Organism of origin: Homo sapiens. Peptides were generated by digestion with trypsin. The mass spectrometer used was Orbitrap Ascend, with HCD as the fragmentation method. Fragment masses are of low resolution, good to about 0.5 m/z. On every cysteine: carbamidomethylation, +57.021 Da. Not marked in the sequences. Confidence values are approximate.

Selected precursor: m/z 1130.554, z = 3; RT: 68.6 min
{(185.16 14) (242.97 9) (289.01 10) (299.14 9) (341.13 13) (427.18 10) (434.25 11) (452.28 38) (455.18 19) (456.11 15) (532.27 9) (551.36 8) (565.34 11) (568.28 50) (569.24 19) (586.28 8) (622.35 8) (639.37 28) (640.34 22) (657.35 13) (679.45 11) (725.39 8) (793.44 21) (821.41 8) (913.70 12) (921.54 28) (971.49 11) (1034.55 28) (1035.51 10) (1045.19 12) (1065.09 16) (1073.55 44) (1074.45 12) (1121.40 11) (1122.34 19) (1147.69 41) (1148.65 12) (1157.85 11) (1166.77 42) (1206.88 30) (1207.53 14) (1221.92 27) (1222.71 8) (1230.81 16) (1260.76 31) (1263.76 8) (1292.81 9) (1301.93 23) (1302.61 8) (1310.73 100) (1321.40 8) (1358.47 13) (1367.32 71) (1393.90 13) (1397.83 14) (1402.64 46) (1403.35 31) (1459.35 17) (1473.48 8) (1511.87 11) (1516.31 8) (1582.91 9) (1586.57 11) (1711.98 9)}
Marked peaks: 185.16 -> y1 | 452.28 -> y4 | 565.34 -> y5 | 679.45 -> y6 | 793.44 -> y7 | 921.54 -> y8 | 1034.55 -> y9 | 1147.69 -> y10 | 1260.76 -> y11 | 1397.83 -> y12 | 1511.87 -> y13 | 1582.91 -> y14 | 1711.98 -> y15 | 971.49 -> y17^2+ | 1045.19 -> y18^2+ | 1073.55 -> y19^2+ | 1166.77 -> y20^2+ | 1230.81 -> y21^2+ | 1310.73 -> y22^2+ | 1367.32 -> y23^2+ | 1402.64 -> y24^2+ | 1459.35 -> y25^2+ | 1516.31 -> y26^2+ | 586.28 -> b6 | 657.35 -> b7 | 1122.34 -> b20^2+ | 434.25 -> y4-H2O | 1302.61 -> y22-NH3^2+ | 1393.90 -> y24-H2O^2+ | 341.13 -> b4-H2O | 455.18 -> b5-H2O | 568.28 -> b6-H2O | 639.37 -> b7-H2O | 1035.51 -> y9 isotope | 1148.65 -> y10 isotope
ID: ETGANLAICQWGFDDEANHLLLQNNLPAVR[Label:13C(6)15N(4)] (99%)
Modifications: a heavy SILAC label on R30; Formula: C141[13C]6H227N39[15N]4O47S; Species: Homo sapiens